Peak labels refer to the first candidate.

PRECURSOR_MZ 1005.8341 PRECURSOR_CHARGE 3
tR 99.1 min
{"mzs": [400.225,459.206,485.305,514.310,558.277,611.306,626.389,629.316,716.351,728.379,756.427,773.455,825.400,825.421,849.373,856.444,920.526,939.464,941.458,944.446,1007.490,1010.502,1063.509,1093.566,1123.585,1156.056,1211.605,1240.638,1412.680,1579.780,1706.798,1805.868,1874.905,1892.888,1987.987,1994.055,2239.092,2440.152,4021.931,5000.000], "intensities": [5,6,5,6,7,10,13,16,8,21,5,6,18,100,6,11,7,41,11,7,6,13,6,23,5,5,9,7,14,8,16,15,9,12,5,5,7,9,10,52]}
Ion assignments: b(4) = 459.206 | b(5) = 558.277 | b(6)-18 = 611.306 | b(6) = 629.316 | b(7) = 728.379 | y(7) = 825.421 | b(8) = 856.444 | y(8) = 939.464 | y(9) = 1010.502 | y(10) = 1123.585 | b(13)-18 = 1412.680 | b(15) = 1706.798 | b(16) = 1805.868 | b(17)-18 = 1874.905 | b(17) = 1892.888 | b(18)-18 = 1987.987
Best hit: ESIEVAVQC[Carbamidomethyl]IETAFEVSLANPPNDLNR
Probability correct: 90%
Modifications: carbamidomethylation on C9
Share of listed intensity explained: 55%
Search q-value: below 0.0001
Order not fixed by the main ion series: E1-E4, C9-E15, P21-R27

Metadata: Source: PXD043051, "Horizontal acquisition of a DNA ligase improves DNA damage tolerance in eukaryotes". Organism(s): Adineta vaga. Recorded for this sample: material: whole animal soluble protein extract. Enzyme: trypsin. What were the spectra measured on? timsTOF Pro.